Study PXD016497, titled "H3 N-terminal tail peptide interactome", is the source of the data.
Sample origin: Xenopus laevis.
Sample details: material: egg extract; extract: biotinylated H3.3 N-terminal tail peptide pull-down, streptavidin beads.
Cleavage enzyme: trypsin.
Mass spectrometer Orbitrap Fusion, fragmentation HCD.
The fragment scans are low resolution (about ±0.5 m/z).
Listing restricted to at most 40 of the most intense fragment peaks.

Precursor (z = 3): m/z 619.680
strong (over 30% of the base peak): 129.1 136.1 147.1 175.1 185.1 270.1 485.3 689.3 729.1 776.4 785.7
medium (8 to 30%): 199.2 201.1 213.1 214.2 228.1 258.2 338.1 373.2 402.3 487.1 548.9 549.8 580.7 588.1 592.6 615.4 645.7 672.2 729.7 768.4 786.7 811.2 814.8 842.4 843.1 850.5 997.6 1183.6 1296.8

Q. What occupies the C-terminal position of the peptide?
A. The residue is lysine (K).

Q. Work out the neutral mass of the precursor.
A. The neutral mass is 1856.018 Da, from (m/z − 1.00728) × 3.

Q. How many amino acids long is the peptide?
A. 16 amino acid residues.

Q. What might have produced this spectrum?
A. SSIINLMLRSPEQIQK
Posterior probability: 99%
Close rivals: none

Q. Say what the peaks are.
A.
- 129.1: y1-18
- 147.1: y1 or a2
- 175.1: b2
- 201.1: b4^2
- 258.2: y2-17 or b5^2
- 270.1: b3-18
- 373.2: a4
- 615.4: y10^2
- 672.2: y11^2
- 729.1: y12^2
- 776.4: y13-18^2
- 785.7: y13^2
- 842.4: y14^2

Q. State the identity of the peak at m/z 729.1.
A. The signal at m/z 729.1 corresponds to y12^2, namely the last 12 residues (NLMLRSPEQIQK), charge 2+.

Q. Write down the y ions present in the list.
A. y10, y11, y12, y13 and y14.

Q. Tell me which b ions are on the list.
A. b2 and b4.

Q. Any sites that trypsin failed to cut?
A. 1 altogether: after R9.